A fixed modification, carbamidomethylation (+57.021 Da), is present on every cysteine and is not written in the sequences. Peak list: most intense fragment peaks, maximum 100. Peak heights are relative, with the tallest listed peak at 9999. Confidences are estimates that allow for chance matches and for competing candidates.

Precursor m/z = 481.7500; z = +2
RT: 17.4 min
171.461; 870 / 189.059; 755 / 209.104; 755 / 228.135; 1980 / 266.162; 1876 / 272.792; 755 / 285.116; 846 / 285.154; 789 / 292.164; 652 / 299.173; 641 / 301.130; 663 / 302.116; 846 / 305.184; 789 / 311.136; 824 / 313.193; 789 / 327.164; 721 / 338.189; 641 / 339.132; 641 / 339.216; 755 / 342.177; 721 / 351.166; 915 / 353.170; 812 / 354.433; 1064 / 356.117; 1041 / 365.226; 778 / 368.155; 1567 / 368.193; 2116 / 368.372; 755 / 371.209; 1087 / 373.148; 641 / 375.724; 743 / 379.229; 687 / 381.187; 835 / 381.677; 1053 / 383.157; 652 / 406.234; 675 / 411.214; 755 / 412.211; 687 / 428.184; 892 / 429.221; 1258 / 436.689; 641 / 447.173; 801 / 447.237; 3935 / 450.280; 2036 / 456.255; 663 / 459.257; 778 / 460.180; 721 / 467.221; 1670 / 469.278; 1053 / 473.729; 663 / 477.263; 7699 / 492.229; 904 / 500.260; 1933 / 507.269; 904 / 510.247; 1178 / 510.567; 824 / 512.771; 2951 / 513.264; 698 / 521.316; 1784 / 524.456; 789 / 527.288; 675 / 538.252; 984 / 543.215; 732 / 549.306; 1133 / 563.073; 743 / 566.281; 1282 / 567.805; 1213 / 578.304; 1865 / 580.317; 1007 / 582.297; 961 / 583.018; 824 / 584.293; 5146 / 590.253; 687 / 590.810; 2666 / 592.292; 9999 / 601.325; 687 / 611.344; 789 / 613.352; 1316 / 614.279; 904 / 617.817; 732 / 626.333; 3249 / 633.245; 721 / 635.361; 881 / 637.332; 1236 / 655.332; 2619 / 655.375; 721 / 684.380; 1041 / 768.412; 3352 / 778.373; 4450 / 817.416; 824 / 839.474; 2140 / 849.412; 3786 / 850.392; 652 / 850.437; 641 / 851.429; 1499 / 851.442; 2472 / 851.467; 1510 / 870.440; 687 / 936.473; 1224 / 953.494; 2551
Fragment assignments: {"305.184": "y3", "371.209": "b3", "406.234": "y4", "459.257": "y5-H2O", "477.263": "y5", "592.292": "y6", "778.373": "y7", "849.412": "y8"}
Possible identities:
  LAWDATSAK - 0.99
PTMs: none | Monoisotopic mass: 961.4869 Da | Share of listed intensity explained: 21% | Bonds covered: 6 of 8 | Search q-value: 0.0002 | Measured neutral mass: 961.485 Da | Residues whose order the peaks leave open: S7-K9

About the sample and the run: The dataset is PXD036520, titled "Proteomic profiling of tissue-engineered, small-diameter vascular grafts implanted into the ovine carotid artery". Sample: Ovis aries. Proteins were subjected to digestion with trypsin. The instrument used was timsTOF Pro.